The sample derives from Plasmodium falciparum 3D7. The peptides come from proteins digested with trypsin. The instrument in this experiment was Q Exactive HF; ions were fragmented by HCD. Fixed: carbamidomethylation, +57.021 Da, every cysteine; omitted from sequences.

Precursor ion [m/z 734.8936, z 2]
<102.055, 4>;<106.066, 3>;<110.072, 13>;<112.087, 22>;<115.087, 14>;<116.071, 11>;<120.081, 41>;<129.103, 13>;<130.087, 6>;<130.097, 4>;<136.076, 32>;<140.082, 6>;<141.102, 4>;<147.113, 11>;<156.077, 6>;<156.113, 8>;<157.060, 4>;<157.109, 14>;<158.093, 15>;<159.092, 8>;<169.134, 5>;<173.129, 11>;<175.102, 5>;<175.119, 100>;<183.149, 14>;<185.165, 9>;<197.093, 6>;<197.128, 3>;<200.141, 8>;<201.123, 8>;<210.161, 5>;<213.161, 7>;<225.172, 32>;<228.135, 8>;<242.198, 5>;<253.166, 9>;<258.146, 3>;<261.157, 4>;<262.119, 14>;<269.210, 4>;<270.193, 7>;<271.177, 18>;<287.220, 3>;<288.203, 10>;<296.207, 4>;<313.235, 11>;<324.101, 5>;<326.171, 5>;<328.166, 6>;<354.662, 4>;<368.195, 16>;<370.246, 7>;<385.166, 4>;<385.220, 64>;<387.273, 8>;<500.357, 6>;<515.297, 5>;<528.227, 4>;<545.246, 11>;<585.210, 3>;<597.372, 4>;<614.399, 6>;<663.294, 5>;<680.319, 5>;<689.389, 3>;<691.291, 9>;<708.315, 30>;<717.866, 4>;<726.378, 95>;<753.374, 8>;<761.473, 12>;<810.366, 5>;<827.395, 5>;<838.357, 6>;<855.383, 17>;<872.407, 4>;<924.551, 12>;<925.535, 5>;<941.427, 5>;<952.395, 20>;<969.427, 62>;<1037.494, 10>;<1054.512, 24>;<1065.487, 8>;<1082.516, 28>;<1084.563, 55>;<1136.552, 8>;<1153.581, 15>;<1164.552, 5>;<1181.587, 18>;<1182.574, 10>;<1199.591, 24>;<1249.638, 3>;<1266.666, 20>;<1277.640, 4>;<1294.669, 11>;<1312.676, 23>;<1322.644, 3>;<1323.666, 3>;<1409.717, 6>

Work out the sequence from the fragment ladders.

The neutral mass calculated from the precursor m/z 734.8936 and charge 2+ is 1467.773 Da.

Reading the y ions from the C-terminus, with water plus a proton (19.018) as the start:
y1 175.119: +156.101 = R
y2 288.203: +113.084 = L/I
y3 387.273: +99.070 = V
y4 500.357: +113.084 = L/I
y5 614.399: +114.042 = N
y6 761.473: +147.074 = F
y8 1084.563: +323.090 = a gap that fits C(+57.02) + Y (order open)
y9 1199.591: +115.028 = D
y10 1312.676: +113.085 = L/I
Remaining mass between the last y ion and MH+: 156.10 = R

b ladder, read from the N-terminal end, beginning with a proton (1.007):
b2 270.193: +269.186 = a gap that fits L/I + R (order open)
b3 385.220: +115.027 = D
b4 545.246: +160.026 = C(+57.02)
b5 708.315: +163.069 = Y
b6 855.383: +147.068 = F
b7 969.427: +114.044 = N
b8 1082.516: +113.089 = L/I
b9 1181.587: +99.071 = V
b10 1294.669: +113.082 = L/I
Going from the last b ion to the whole peptide (MH+ minus water): 156.10 = R

For the matched peptide, RLDCYFNIVLR, the calculated mass is 1467.766 Da. The steps do not tell L from I, so the letters chosen there are not shown by the ladders.

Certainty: near certain
Fragment ions:
ion	m/z
y1 +R	175.119
y2 +L	288.203
y3 +V	387.273
y4 +I	500.357
y5 +N	614.399
y6 +F	761.473
y8 +CY	1084.563
y9 +D	1199.591
y10 +L	1312.676
b2 +RL	270.193
b3 +D	385.220
b4 +C	545.246
b5 +Y	708.315
b5²⁺	354.662
b6 +F	855.383
b7 +N	969.427
b8 +I	1082.516
b9 +V	1181.587
b10 +L	1294.669
y1-H2O	157.109
y1-NH3	158.093
y2-NH3	271.177
y3-NH3	370.246
y5-NH3	597.372
y9-NH3	1182.574
b2-NH3	253.166
b3-NH3	368.195
b4-NH3	528.227
b5-NH3	691.291
b6-NH3	838.357
b7-NH3	952.395
b8-NH3	1065.487
b9-NH3	1164.552
b10-NH3	1277.640
a2	242.198
a5	680.319
a7	941.427
a8	1054.512
a9	1153.581
a10	1266.666
prec-NH3²⁺	726.378
internal-IV-CO	185.165
internal-NI-CO	200.141
internal-IV	213.161
internal-NI	228.135
internal-FN	262.119
internal-CY	324.101
internal-CYFN	585.210
Imm-R-NH3	112.087
Imm-F	120.081
Imm-Y	136.076